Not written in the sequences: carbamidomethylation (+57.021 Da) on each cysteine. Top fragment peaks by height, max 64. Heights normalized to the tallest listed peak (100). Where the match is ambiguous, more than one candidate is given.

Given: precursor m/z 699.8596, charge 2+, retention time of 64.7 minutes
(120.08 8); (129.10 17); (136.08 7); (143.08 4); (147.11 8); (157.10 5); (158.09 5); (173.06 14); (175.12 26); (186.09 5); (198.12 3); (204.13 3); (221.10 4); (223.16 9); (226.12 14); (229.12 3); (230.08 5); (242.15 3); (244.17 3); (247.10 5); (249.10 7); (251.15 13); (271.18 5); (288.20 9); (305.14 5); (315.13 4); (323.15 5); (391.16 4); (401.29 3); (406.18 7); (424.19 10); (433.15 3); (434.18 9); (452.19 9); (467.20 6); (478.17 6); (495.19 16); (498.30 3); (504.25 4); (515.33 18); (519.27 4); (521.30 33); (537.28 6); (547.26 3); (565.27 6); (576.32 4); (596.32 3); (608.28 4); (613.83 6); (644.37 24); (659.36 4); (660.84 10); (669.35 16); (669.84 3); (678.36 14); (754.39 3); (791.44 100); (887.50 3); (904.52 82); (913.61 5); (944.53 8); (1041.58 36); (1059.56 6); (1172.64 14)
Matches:
1. [+43.0058]-EGQHLFENLLR - confident
Molecular formula: C61H95N19O19
Bond coverage: 10 of 10
Protein's organism: Homo sapiens
Order not shown by the fragments: none
Ions assigned:
120.08: Imm-F
158.09: y1-17
173.06: b1
175.12: y1
186.09: int GQ
223.16: int HL-28
230.08: b2
251.15: int HL
271.18: y2-17
288.20: y2
323.15: int GQH
391.16: int FEN
401.29: y3
467.20: a4
478.17: b4-17
495.19: b4
498.30: y4-17
504.25: int LFEN
515.33: y4
521.30: y8^2
576.32: y9-18^2
608.28: b5
613.83: y10^2
644.37: y5
791.44: y6
887.50: y7-17
904.52: y7
1041.58: y8

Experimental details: In terms of species, the sample is from Homo sapiens. Sample details: clinical group: histologically normal; time: adult; material: CD4+ T cells; extract: basic reversed-phase peptide fractionation; method: basic reversed-phase fractionation, LTQ Orbitrap Elite; fraction: 18. MS/MS fragmentation: HCD.